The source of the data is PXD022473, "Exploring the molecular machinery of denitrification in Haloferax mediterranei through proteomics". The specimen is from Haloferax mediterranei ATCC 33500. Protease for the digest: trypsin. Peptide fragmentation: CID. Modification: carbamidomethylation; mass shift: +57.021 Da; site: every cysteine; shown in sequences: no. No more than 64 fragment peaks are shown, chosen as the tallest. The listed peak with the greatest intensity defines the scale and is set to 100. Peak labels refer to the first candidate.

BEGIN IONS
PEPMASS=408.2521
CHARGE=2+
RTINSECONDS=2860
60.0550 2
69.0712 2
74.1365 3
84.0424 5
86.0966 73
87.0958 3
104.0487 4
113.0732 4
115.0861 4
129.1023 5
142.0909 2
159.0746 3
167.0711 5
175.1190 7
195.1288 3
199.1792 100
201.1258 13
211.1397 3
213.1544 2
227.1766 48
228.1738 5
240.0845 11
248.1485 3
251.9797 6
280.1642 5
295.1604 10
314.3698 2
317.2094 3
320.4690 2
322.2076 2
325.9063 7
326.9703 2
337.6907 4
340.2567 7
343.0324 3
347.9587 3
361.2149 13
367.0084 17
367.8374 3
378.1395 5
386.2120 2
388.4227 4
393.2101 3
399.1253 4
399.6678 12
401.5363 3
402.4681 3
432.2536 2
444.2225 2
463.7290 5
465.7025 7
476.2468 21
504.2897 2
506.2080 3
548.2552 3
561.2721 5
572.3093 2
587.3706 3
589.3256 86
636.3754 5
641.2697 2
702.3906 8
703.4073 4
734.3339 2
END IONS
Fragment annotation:
- 175.1190: y1 +R
- 361.2149: y3 +SV
- 476.2468: y4 +D
- 589.3256: y5 +L
- 227.1766: b2 +LI
- 340.2567: b3 +L
- 572.3093: y5-NH3
- 199.1792: a2
- 86.0966: immonium L/I
Match: LILDSVR, 65% / none of these, 35%
Observed mass: 814.490 Da